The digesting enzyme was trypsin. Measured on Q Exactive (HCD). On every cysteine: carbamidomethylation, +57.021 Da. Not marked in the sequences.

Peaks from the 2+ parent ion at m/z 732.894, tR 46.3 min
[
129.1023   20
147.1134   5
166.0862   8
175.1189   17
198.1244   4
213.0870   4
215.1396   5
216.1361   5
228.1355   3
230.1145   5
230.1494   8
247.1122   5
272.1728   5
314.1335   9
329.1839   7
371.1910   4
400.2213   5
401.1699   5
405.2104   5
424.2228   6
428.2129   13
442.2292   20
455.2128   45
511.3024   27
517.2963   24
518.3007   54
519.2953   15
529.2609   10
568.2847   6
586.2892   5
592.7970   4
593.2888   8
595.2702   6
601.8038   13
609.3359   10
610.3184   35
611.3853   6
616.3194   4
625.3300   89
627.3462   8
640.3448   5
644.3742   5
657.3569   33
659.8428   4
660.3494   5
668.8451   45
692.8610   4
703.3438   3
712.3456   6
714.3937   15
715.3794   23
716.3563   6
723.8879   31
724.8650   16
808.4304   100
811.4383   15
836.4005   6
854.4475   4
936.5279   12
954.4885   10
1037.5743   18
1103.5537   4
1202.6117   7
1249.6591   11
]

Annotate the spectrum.
175.1189 -> y1 +R; 272.1728 -> y2 +P; 511.3024 -> y5 +PAA; 640.3448 -> y6 +E; 808.4304 -> y8 +PA; 936.5279 -> y9 +K; 1037.5743 -> y10 +T; 519.2953 -> y10^2; 1249.6591 -> y12 +PD; 625.3300 -> y12^2; 668.8451 -> y13^2 +S; 216.1361 -> b2 +KS; 428.2129 -> b4 +PD; 529.2609 -> b5 +T; 657.3569 -> b6 +K; 954.4885 -> b9 +PAE; 568.2847 -> y11-NH3^2; 616.3194 -> y12-H2O^2; 659.8428 -> y13-H2O^2; 198.1244 -> b2-H2O; 400.2213 -> a4; 723.8879 -> precursor-H2O^2; 213.0870 -> internal-PD; 230.1494 -> internal-TK; 314.1335 -> internal-PDT; 401.1699 -> internal-SPDT; 442.2292 -> internal-PDTK; 610.3184 -> internal-PDTKPA; 660.3494 -> y13-H2O^2 iso1

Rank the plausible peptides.
1. KSPDTKPAEPAAPR, probability 99%

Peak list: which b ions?
b2, b4, b5, b6 and b9.

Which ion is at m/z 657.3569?
The identity of the m/z 657.3569 peak is b6: the first 6 residues (KSPDTK), charge 1+.